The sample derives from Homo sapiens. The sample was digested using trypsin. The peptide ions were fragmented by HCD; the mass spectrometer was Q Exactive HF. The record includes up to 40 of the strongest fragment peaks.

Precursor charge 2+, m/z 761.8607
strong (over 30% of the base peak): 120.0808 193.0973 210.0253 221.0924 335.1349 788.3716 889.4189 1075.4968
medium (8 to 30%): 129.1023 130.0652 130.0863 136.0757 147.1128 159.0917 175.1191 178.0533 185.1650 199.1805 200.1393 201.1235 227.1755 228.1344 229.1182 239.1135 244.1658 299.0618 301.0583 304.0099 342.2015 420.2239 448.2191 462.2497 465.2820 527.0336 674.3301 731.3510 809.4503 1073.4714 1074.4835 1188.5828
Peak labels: 136.0757 = immonium Y | 159.0917 = immonium W | 175.1191 = y1 | 193.0973 = a2 | 200.1393 = NI-CO internal | 221.0924 = b2 | 228.1344 = NI internal | 335.1349 = b3 | 420.2239 = a4 | 448.2191 = b4 | 462.2497 = y4 | 674.3301 = y6 | 731.3510 = y7 | 788.3716 = y8 | 889.4189 = y9 | 1075.4968 = y10 | 1188.5828 = y11
Putative peptide: GYNIWTGGPDACLR (99%)
PTMs: none; Chemical formula: C67H99N19O20S; Calculated mass: 1521.7034 Da; Bond coverage: 9 of 13; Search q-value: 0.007; Source protein: Transducin-like enhancer protein 6 (TLE6, Q9H808); Species: Homo sapiens; Order not fixed by the main ion series: G1-Y2, P9-D10, A11-L13